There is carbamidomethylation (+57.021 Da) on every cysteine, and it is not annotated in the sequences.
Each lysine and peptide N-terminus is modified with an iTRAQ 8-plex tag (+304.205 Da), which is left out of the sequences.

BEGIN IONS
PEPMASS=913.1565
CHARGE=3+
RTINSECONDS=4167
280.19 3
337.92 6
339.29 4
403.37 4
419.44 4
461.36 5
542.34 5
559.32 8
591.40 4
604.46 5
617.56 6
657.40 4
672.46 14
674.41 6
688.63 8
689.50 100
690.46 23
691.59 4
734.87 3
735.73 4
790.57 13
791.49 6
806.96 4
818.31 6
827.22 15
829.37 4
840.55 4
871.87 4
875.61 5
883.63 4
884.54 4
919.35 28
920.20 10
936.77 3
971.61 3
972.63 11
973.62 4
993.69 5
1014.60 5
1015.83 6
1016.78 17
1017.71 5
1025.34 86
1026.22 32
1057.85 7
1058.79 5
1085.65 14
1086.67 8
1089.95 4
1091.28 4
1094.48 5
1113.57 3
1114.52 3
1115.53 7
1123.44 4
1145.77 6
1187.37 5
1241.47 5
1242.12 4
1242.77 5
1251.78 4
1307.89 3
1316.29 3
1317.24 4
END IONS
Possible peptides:
1. RLDPDAIPSPIQVIEDDRNNR [possible]
2. RIDPDAIPSPIQVIEDDRNNR [possible]
I/L variants: identical fragment masses.
Peak assignments under the best match:
ion	m/z
y3	403.37
y4	559.32
y4++	280.19
y5	674.41
y12++	734.87
y14++	827.22
y16++	919.35
y18++	1025.34
b1	461.36
b3	689.50
b6	972.63
b7	1085.65
y4-NH3	542.34
y5-NH3	657.40
y9-NH3	1113.57
y18-NH3++	1016.78
b3-NH3	672.46
b9-H2O	1251.78
b3 13C	690.46
b6 13C	973.62
b7 13C	1086.67

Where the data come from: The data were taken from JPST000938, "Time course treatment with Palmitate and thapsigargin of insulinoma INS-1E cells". Source organism: Rattus rattus. The sample: material: INS-1E insulinoma cells; strain: INS-1E. The sample was digested using trypsin. Tandem mass spectra were obtained on LTQ Orbitrap Velos by means of CID fragmentation. Fragment masses are of low resolution, good to about 0.5 m/z.